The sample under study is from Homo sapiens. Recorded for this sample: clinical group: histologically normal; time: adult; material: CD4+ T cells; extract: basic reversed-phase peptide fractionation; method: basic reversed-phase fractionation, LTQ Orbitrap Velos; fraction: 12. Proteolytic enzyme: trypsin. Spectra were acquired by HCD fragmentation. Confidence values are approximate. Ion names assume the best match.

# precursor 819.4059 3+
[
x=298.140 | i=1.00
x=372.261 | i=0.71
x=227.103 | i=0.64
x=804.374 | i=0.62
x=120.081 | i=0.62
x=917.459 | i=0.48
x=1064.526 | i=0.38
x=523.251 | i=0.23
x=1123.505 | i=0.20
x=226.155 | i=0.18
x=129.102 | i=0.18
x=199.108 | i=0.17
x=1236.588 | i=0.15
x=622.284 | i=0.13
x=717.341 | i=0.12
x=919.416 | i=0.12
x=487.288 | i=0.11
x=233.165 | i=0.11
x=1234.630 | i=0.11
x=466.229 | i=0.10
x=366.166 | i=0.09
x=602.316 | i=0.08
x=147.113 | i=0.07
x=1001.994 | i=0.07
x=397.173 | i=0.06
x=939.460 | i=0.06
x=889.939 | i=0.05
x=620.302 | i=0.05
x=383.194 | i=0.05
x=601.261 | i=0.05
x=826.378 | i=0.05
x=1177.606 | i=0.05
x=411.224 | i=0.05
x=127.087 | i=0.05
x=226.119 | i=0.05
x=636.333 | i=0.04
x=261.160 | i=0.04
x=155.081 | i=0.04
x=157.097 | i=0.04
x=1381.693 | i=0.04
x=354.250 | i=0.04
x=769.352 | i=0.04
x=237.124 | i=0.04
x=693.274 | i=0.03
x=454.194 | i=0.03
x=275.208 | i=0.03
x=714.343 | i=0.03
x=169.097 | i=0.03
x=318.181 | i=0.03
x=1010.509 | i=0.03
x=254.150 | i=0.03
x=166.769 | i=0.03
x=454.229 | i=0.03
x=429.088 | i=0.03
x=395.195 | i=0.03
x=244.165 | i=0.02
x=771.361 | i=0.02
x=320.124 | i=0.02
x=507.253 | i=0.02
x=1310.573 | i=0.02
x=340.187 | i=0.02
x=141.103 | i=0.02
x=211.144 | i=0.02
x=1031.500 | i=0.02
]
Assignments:
147.11 y1 +K
275.21 y2 +K
372.26 y3 +P
487.29 y4 +D
602.32 y5 +D
717.34 y6 +D
804.37 y7 +S
917.46 y8 +L
1064.53 y9 +F
1177.61 y10 +L
1234.63 y11 +G
1381.69 y12 +F
1001.99 y19^2+
157.10 b1 +[Carbamyl]-I
254.15 b2 +P
383.19 b3 +E
454.23 b4 +A
354.25 y3-H2O
129.10 a1
226.16 a2
127.09 int GP-CO
141.10 int AP-CO
155.08 int GP
169.10 int AP
199.11 int PE-CO
226.12 int PAG
227.10 int PE
233.17 int LF-CO
261.16 int LF
298.14 int PEA
318.18 int FGL
320.12 int DFG
395.20 int PEAP
397.17 int PPSD
466.23 int PEAPA
507.25 int PAGPPS
523.25 int PEAPAG
601.26 int PPSDFG
120.08 imm F
Suggested sequence: [Carbamyl]-IPEAPAGPPSDFGLFLSDDDPKK
Estimated probability: 99%
PTMs: carbamylation on the N-terminus; Bond coverage: 16 of 22; Measured neutral mass: 2455.196 Da